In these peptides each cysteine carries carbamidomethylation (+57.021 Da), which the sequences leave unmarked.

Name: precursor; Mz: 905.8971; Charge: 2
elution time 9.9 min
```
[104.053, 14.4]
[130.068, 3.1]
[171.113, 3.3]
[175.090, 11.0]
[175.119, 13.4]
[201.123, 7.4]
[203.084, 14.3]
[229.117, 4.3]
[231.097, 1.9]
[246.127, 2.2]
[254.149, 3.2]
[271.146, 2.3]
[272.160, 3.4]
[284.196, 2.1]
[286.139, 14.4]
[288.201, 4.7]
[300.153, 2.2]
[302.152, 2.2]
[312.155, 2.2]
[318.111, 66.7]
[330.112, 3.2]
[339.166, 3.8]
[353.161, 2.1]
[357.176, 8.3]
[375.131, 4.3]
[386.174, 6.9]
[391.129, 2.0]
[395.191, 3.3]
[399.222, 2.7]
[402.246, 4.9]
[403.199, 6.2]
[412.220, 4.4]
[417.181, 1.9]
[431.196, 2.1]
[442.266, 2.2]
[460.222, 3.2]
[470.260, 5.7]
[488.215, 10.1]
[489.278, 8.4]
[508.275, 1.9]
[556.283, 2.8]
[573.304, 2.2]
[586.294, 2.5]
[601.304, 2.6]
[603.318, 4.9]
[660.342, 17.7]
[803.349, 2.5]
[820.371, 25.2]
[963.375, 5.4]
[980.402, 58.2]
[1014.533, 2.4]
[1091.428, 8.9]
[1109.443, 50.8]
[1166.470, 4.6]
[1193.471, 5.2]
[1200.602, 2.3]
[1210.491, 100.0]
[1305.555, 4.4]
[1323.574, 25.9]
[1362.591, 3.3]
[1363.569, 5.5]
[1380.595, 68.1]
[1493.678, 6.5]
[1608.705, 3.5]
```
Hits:
#1 MADLGLTECCGNSNLR, 99%
PTMs: only the fixed ones | Theoretical neutral mass: 1809.7808 Da | Precursor error: -0.6 ppm | Explained intensity: 91% | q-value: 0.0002 | Order not shown by the fragments: M1-A2
Ions assigned: 104.053 (immonium M) | 171.113 (internal LG) | 175.090 (a2) | 175.119 (y1) | 201.123 (internal DL-CO) | 203.084 (b2) | 229.117 (internal DL) | 231.097 (internal TE) | 254.149 (internal GLT-H2O) | 272.160 (internal GLT) | 284.196 (internal LGL) | 286.139 (internal DLG) | 288.201 (y2) | 300.153 (internal ADL) | 318.111 (b3) | 357.176 (internal ADLG) | 391.129 (internal TEC) | 399.222 (internal DLGL) | 402.246 (y3) | 403.199 (a4) | 431.196 (b4) | 460.222 (a5) | 488.215 (b5) | 489.278 (y4) | 573.304 (a6) | 586.294 (y5-NH3) | 601.304 (b6) | 603.318 (y5) | 660.342 (y6) | 803.349 (y7-NH3) | 820.371 (y7) | 963.375 (y8-NH3) | 980.402 (y8) | 1091.428 (y9-H2O) | 1109.443 (y9) | 1193.471 (y10-NH3) | 1210.491 (y10) | 1305.555 (y11-H2O) | 1323.574 (y11) | 1362.591 (y12-H2O) | 1363.569 (y12-NH3) | 1380.595 (y12) | 1493.678 (y13) | 1608.705 (y14)

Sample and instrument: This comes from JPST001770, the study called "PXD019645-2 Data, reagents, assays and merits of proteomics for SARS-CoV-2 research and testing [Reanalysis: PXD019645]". Cleavage enzyme: trypsin. The mass spectrometer used for acquisition was Orbitrap Fusion Lumos.